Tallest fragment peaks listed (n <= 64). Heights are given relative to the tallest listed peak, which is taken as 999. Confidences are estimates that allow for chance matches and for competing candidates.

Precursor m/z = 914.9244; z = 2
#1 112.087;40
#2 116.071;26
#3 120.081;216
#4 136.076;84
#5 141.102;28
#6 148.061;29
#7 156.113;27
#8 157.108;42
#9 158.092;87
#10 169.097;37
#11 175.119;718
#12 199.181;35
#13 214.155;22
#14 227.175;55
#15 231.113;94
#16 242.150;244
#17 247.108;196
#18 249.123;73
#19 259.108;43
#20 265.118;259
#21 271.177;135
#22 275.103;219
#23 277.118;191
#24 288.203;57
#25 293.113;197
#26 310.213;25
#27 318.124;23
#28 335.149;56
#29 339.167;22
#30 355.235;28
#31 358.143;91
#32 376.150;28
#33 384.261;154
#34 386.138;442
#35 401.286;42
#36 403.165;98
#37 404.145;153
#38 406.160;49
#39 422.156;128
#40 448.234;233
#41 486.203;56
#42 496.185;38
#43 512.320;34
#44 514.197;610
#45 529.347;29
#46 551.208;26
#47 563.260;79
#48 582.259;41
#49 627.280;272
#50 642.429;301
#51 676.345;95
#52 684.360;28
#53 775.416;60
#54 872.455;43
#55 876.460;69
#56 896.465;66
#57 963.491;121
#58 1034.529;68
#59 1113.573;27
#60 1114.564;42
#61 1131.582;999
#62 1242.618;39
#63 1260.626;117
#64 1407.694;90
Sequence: EYEFEPASTVLDIC(cam)R (0.99)
Modifications: carbamidomethylation on C14
Chemical formula: C80H121N19O28S
Intensity explained: 58%
Neutral mass: 1827.834 Da
Residues the ladder does not order: E1-Y2
Assigned peaks:
| m/z | ion |
|---|---|
| 175.119 | y1 |
| 335.149 | y2 |
| 448.234 | y3 |
| 563.260 | y4 |
| 676.345 | y5 |
| 775.416 | y6 |
| 876.460 | y7 |
| 963.491 | y8 |
| 1034.529 | y9 |
| 1131.582 | y10 |
| 1260.626 | y11 |
| 1407.694 | y12 |
| 293.113 | b2 |
| 422.156 | b3 |
| 157.108 | y1-H2O |
| 158.092 | y1-NH3 |
| 318.124 | y2-NH3 |
| 1113.573 | y10-H2O |
| 1114.564 | y10-NH3 |
| 1242.618 | y11-H2O |
| 275.103 | b2-H2O |
| 404.145 | b3-H2O |
| 551.208 | b4-H2O |
| 265.118 | a2 |
| 141.102 | int. PA-CO |
| 169.097 | int. PA |
| 249.123 | int. EF-CO |
| 259.108 | int. EF-H2O |
| 277.118 | int. EF |
| 406.160 | int. EFE |
| 112.087 | imm. R-NH3 |
| 120.081 | imm. F |
| 136.076 | imm. Y |

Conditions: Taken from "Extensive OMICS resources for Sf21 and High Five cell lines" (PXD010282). Species listed for the study: Spodoptera frugiperda and Trichoplusia ni. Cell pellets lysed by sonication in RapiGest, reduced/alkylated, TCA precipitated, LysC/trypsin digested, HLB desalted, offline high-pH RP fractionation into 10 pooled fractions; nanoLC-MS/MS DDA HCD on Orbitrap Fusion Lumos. Sample conditions: strain: Sf21; material: cells; extract: tryptic peptides, high pH reversed-phase prefractionated; method: MaxQuant Andromeda peak list, HCD FTMS. The protein sample was treated with trypsin for digestion. The peak lists were processed by MaxQuant, which moves fragments of known charge to their 1+ m/z.